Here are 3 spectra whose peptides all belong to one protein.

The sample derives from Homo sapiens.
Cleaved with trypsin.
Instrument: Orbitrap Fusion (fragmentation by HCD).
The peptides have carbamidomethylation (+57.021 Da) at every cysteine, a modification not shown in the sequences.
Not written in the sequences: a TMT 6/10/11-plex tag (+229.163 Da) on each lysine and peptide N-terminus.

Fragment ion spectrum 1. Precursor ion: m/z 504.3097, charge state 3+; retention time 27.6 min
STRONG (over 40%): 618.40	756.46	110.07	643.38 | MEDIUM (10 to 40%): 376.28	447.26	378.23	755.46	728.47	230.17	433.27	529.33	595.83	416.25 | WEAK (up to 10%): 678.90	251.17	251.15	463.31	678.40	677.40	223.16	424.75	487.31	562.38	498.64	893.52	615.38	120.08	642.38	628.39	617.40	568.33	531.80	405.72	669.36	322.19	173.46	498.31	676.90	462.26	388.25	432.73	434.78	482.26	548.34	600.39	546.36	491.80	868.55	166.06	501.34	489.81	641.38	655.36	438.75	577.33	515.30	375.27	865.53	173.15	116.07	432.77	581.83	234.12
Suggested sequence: WINLHLEK
Confidence: very high, 99%
Alternatives: none found
Fragment annotation:
618.40 → y(3)
756.46 → b(4)
110.07 → imm. H
643.38 → b(3)
376.28 → y(1)
447.26 → b(5) 2+
378.23 → y(4) 2+
755.46 → y(4)
728.47 → a(4)
230.17 → tag ion
529.33 → b(2)
416.25 → b(1)
251.15 → int LH
223.16 → int LH-CO
487.31 → y(2)-H2O
498.64 → precursor-NH3 3+
893.52 → b(5)
615.38 → a(3)
568.33 → b(7) 2+
498.31 → precursor-H2O 3+
388.25 → a(1)
434.78 → y(5) 2+
548.34 → y(7) 2+
600.39 → y(3)-H2O
491.80 → y(6) 2+
868.55 → y(5)
501.34 → a(2)
438.75 → b(5)-NH3 2+
865.53 → a(5)

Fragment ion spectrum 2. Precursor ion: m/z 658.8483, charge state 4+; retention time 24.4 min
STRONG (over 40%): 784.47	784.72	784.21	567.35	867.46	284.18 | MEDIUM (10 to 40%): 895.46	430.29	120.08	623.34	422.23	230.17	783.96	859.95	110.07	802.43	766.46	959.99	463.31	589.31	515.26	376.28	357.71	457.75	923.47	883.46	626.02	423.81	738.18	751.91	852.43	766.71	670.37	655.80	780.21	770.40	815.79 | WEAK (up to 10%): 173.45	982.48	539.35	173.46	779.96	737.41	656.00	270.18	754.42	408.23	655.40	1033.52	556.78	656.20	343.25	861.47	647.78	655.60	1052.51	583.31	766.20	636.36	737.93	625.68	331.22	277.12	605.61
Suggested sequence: TVHFEADTYKDPFCSK
Confidence: very high, 99%
Alternatives: none found
Fragment annotation:
567.35 → b(3)
867.46 → y(5)
284.18 → b(3) 2+
895.46 → y(11) 2+
430.29 → b(2)
120.08 → imm. F
623.34 → y(3)
422.23 → b(5) 2+
230.17 → tag ion
859.95 → y(10) 2+
110.07 → imm. H
802.43 → y(9) 2+
959.99 → y(12) 2+
463.31 → y(2)
589.31 → b(11) 3+
515.26 → b(7) 2+
376.28 → y(1)
357.71 → b(4) 2+
457.75 → b(6) 2+
923.47 → b(12)-NH3 2+
883.46 → b(11) 2+
751.91 → y(8) 2+
670.37 → y(7) 2+
770.40 → y(4)
982.48 → y(6)
539.35 → a(3)
737.41 → int DTYK
1033.52 → y(13) 2+
556.78 → b(8)-H2O 2+
636.36 → int YKD
331.22 → b(1)
277.12 → int FE

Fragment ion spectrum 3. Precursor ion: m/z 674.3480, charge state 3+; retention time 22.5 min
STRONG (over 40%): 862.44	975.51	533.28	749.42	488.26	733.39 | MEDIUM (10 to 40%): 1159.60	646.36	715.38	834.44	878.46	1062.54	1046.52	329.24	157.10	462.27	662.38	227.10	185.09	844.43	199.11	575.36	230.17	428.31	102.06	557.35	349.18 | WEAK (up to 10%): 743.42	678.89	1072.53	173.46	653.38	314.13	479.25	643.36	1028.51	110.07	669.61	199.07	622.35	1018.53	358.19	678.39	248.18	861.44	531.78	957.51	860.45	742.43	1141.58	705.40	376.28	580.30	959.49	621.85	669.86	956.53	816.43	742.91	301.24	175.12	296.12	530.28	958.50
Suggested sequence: TSDISEPSPESSILSSR
Confidence: very high, 99%
Alternatives: none found
Fragment annotation:
862.44 → b(6)
975.51 → y(9)
533.28 → b(3)
749.42 → y(7)
488.26 → y(9) 2+
733.39 → b(5)
1159.60 → y(11)
646.36 → b(4)
715.38 → b(5)-H2O
834.44 → a(6)
878.46 → y(8)
1062.54 → y(10)
1046.52 → b(8)
157.10 → int PS-CO
462.27 → y(4)
662.38 → y(6)
227.10 → int EP
185.09 → int PS
844.43 → b(6)-H2O
199.11 → int EP-CO
575.36 → y(5)
230.17 → tag ion
102.06 → imm. E
349.18 → y(3)
314.13 → int SEP
479.25 → y(9)-H2O 2+
1028.51 → b(8)-H2O
1018.53 → a(8)
531.78 → y(10) 2+
860.45 → y(8)-H2O
1141.58 → y(11)-H2O
705.40 → a(5)
580.30 → y(11) 2+
959.49 → b(7)
175.12 → y(1)
296.12 → int SEP-H2O

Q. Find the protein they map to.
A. Calmin (CLMN, Q96JQ2).

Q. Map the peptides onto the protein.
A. WINLHLEK (41-48), TSDISEPSPESSILSSR (395-411), TVHFEADTYKDPFCSK (425-440).

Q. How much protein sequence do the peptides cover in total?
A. Coverage: 41 of 1002 residues, 4%.